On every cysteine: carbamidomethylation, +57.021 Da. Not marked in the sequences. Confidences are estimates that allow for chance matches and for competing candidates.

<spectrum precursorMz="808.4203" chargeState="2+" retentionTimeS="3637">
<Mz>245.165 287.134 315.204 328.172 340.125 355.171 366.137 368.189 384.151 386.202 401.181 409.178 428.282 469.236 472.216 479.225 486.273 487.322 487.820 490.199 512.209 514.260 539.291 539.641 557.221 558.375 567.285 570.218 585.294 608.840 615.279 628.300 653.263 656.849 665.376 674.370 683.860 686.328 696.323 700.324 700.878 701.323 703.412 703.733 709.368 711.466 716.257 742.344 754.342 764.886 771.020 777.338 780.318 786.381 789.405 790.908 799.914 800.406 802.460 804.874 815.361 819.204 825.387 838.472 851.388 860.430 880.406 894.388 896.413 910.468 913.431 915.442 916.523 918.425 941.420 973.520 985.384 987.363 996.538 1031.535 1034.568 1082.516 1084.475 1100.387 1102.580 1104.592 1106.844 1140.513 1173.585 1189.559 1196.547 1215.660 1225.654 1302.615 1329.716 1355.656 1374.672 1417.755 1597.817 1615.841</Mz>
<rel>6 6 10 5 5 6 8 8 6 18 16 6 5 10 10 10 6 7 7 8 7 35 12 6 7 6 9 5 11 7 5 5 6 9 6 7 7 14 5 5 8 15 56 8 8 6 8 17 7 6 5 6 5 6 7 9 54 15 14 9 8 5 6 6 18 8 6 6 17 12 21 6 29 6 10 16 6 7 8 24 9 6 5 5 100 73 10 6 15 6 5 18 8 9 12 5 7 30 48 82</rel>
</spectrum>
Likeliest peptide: AQSNIADNVGFALAPK
Chance of being right: 0.99
Formula: C71H114N20O23
Calculated mass: 1614.8366 Da
Mass error: -6.5 ppm
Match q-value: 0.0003
Residues whose order the peaks leave open: A1-S3, N8-V9, G10-A12, A14-K16
Annotation: b3 (287.134) | y3 (315.204) | b4-NH3 (384.151) | internal SNIA (386.202) | b4 (401.181) | y4 (428.282) | b5 (514.260) | b6-H2O (567.285) | b6 (585.294) | y13-NH3 2+ (656.849) | b7 (700.324) | y7 (703.412) | precursor-NH3 2+ (799.914) | b9-NH3 (896.413) | b9 (913.431) | y9 (916.523) | y10 (1031.535) | y11 (1102.580) | y12 (1215.660) | y13 (1329.716) | b14-NH3 (1355.656) | precursor (1615.841)

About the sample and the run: Enzymatic digestion was performed using trypsin. MS instrument: timsTOF Pro.